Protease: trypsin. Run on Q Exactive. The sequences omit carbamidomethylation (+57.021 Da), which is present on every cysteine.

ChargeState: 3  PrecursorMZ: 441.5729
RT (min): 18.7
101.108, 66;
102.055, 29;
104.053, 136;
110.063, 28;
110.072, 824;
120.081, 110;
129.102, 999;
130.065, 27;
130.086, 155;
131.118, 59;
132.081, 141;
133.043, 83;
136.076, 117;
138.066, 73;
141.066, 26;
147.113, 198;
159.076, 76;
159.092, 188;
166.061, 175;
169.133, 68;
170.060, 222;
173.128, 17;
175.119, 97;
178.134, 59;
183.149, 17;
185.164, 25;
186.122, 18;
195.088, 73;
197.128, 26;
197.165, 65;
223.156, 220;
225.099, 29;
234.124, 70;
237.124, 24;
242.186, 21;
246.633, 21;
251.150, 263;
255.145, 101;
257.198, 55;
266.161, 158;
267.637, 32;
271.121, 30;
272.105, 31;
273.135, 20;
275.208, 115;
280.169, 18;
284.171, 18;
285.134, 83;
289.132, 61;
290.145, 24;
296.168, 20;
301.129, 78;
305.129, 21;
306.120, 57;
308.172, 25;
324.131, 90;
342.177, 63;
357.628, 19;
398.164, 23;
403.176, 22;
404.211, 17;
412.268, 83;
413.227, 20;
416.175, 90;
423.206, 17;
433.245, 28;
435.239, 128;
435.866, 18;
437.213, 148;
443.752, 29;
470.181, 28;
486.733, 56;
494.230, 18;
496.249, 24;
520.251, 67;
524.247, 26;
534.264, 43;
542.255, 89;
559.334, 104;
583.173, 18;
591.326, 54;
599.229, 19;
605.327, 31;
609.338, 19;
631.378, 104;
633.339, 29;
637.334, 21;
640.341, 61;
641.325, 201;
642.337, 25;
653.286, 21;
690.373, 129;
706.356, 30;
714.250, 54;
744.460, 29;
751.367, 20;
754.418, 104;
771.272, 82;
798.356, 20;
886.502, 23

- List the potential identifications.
  #1 IHGEPVMFHKK	0.99

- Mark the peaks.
  147.113 is y1; 275.208 is y2; 412.268 is y3; 559.334 is y4; 280.169 is y4²⁺; 690.373 is y5; 886.502 is y7; 443.752 is y7²⁺; 251.150 is b2; 308.172 is b3; 437.213 is b4; 534.264 is b5; 267.637 is b5²⁺; 633.339 is b6; 129.102 is y1-H2O; 130.086 is y1-NH3; 257.198 is y2-H2O; 435.239 is y7-NH3²⁺; 223.156 is a2; 306.120 is int(HGE-H2O); 324.131 is int(HGE); 413.227 is int(FHK); 416.175 is int(MFH); 101.108 is Imm-K; 102.055 is Imm-E; 104.053 is Imm-M; 110.072 is Imm-H; 120.081 is Imm-F

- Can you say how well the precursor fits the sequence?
  The theoretical m/z is 441.5728, which gives an error of +0.3 ppm.

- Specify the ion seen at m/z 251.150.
  Peak m/z 251.150 -> b2: the first 2 residues (IH), charge 1+.